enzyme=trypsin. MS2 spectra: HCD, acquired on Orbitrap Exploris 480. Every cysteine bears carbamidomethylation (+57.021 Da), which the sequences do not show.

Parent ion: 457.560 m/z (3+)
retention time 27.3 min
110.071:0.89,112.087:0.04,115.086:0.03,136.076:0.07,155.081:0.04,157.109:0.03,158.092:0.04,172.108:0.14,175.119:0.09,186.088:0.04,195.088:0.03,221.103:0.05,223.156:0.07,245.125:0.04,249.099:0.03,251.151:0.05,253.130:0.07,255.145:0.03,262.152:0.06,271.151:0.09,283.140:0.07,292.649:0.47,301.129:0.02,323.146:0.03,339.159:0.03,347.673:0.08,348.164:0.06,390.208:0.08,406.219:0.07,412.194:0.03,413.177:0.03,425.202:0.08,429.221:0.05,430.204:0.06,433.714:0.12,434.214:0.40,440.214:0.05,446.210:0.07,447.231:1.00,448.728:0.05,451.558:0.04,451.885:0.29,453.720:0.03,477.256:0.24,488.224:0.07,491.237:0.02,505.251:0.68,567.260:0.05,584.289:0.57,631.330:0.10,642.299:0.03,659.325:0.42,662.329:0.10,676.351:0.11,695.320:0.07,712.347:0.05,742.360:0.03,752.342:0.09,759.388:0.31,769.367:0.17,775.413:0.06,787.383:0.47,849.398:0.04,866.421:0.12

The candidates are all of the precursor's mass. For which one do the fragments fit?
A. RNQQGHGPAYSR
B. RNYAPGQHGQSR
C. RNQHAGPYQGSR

RNYAPGQHGQSR, labeled B.

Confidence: near certain
Labelled peaks:
- y1 +R, 175.119
- y2 +S, 262.152
- y3 +Q, 390.208
- y4 +G, 447.231
- y5 +H, 584.289
- y5^2, 292.649
- y6 +Q, 712.347
- y7 +G, 769.367
- y8 +P, 866.421
- y8^2, 433.714
- b2 +RN, 271.151
- b3 +Y, 434.214
- b4 +A, 505.251
- b4^2, 253.130
- b6 +PG, 659.325
- b7 +Q, 787.383
- b9^2 +HG, 491.237
- y1-18, 157.109
- y1-17, 158.092
- y2-17, 245.125
- y4-18, 429.221
- y4-17, 430.204
- y5-17, 567.260
- y6-17, 695.320
- y6-18^2, 347.673
- y6-17^2, 348.164
- y7-17, 752.342
- y8-17, 849.398
- y8-17^2, 425.202
- b4-17, 488.224
- b6-17, 642.299
- b8-18^2, 453.720
- a3, 406.219
- a4, 477.256
- a6, 631.330
- a7, 759.388
- p-18^3, 451.558
- p-17^3, 451.885
- internal PG, 155.081
- internal GQ, 186.088
- internal HG, 195.088
- internal PGQ, 283.140
- internal GQH, 323.146
- imm(H), 110.071
- imm(R-17), 112.087
- imm(Y), 136.076